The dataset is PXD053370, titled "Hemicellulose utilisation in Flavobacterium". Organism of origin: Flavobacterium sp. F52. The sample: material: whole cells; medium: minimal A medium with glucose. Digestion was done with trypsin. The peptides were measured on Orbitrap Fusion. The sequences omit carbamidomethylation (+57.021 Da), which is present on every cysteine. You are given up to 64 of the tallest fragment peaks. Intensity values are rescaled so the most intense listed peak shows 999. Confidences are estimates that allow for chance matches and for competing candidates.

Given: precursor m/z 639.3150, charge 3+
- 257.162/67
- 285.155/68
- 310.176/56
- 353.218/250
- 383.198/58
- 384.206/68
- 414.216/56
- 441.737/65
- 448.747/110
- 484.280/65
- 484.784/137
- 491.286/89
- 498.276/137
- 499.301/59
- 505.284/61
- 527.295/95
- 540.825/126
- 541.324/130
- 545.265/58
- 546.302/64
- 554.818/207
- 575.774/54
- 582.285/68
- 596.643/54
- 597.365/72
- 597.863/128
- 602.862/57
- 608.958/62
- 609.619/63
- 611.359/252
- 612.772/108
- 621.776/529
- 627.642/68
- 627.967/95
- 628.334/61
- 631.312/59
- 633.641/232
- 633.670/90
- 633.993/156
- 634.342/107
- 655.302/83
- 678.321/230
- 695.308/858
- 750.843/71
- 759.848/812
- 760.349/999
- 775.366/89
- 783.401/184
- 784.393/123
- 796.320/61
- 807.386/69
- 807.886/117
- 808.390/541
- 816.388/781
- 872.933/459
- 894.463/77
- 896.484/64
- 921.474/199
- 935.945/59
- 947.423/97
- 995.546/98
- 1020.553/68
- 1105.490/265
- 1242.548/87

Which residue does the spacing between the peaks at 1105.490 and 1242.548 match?
The spacing comes out at 137.058. That corresponds to histidine (H), residue mass 137.059.

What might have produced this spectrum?
GNLLYIHGTGDDNVHYK
Estimated confidence: secure, 99%

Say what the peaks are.
310.18: y2 | 546.30: y4 | 775.37: y6 | 947.42: y8 | 1105.49: y10 | 1242.55: y11 | 621.78: y11++ | 678.32: y12++ | 759.85: y13++ | 816.39: y14++ | 872.93: y15++ | 285.16: b3 | 612.77: y11-H2O++ | 750.84: y13-H2O++ | 807.39: y14-H2O++ | 807.89: y14-NH3++ | 257.16: a3 | 633.64: parent-NH3+++ | 527.30: internal-LYIH | 760.35: y13++ M+1
Further peaks fit a co-eluting peptide: KPQEGDKIVILGGENYR [z=3] - 655.30: b6 | 695.31: y6 | 783.40: b7 | 808.39: y7 | 896.48: b8 | 921.47: y8 | 995.55: b9